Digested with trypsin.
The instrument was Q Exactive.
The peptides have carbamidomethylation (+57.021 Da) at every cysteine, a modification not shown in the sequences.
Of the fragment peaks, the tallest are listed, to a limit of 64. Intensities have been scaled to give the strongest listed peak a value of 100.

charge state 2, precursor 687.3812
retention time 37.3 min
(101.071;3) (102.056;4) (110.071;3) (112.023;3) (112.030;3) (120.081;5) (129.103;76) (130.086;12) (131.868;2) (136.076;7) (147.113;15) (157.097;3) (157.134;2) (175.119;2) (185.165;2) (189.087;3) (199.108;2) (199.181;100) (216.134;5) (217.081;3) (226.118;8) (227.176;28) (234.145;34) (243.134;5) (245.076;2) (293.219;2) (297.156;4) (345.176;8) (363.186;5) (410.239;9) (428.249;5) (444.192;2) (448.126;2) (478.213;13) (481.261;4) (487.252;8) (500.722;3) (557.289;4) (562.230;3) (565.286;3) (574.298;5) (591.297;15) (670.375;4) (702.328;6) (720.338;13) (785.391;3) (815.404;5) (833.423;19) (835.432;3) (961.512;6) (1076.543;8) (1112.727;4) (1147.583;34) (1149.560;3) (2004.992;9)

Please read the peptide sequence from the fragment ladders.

Since the precursor at m/z 687.3812 has charge 2+, its neutral mass is 1372.748 Da.

y series | from C-terminus | start H2O + H+ (19.018):
y1 147.113: +128.095 = K
y2 234.145: +87.032 = S
y3 363.186: +129.041 = E
y4 478.213: +115.027 = D
y5 591.297: +113.084 = L/I
y6 720.338: +129.041 = E
y7 833.423: +113.085 = L/I
y8 961.512: +128.089 = K
y9 1076.543: +115.031 = D
y10 1147.583: +71.040 = A
MH+ minus the last y ion: 226.17 = a mass that would fit L/I + L/I

That gives (226.17 Da)ADKLELDESK; these steps do not settle the rest. Read L as L or I.

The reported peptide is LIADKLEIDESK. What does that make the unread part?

- LI: calculated 226.168, observed 226.17
Its calculated mass is 1372.745 Da, and the precursor gives 1372.748.

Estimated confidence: 0.99
Fragment ions:
| m/z | ion |
|---|---|
| 147.11 | y1 |
| 234.15 | y2 |
| 363.19 | y3 |
| 478.21 | y4 |
| 591.30 | y5 |
| 720.34 | y6 |
| 833.42 | y7 |
| 961.51 | y8 |
| 481.26 | y8 2+ |
| 1076.54 | y9 |
| 1147.58 | y10 |
| 574.30 | y10 2+ |
| 227.18 | b2 |
| 129.10 | y1-H2O |
| 130.09 | y1-NH3 |
| 216.13 | y2-H2O |
| 345.18 | y3-H2O |
| 702.33 | y6-H2O |
| 815.40 | y7-H2O |
| 565.29 | y10-H2O 2+ |
| 199.18 | a2 |
| 189.09 | ES-CO internal |
| 217.08 | ES internal |
| 243.13 | LE internal |
| 245.08 | DE internal |
| 428.25 | IADK internal |
| 102.06 | imm(E) |